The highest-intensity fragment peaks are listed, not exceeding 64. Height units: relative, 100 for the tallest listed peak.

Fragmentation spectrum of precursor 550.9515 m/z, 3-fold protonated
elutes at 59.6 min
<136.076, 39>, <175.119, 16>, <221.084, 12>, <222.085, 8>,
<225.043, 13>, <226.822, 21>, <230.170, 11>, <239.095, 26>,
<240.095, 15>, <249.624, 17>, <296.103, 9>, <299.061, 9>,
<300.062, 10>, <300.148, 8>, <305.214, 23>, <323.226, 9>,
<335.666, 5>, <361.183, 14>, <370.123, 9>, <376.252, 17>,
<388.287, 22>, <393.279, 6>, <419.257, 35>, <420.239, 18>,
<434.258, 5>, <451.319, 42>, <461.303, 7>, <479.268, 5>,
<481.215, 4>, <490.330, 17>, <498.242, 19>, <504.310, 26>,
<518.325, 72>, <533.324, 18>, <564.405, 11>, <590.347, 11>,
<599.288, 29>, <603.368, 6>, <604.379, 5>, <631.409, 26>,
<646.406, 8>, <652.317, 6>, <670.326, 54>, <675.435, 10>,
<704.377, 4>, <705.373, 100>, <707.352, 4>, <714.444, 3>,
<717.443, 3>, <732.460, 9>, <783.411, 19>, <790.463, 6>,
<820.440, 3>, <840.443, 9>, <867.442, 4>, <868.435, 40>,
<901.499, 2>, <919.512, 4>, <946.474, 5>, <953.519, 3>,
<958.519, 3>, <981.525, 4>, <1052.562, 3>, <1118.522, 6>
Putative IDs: {"(tmtpro)-DLGDYLATHADR": "near certain"}
Modifications: a TMTpro tag on the N-terminus; Calculated monoisotopic mass: 1649.8334 Da; Precursor mass error: -0.4 ppm; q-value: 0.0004
Fragment annotation: 175.119 (y1) | 361.183 (y3) | 498.242 (y4) | 249.624 (y4^2+) | 599.288 (y5) | 300.148 (y5^2+) | 670.326 (y6) | 335.666 (y6^2+) | 783.411 (y7) | 946.474 (y8) | 1118.522 (y10) | 420.239 (b1) | 533.324 (b2) | 590.347 (b3) | 705.373 (b4) | 868.435 (b5) | 981.525 (b6) | 1052.562 (b7) | 481.215 (y4-NH3) | 652.317 (y6-H2O) | 840.443 (a5) | 953.519 (a6) | 136.076 (imm(Y)) | 305.214 (cleaved tag)

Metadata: Peptides were generated by digestion with trypsin. Instrument used: Orbitrap Fusion Lumos.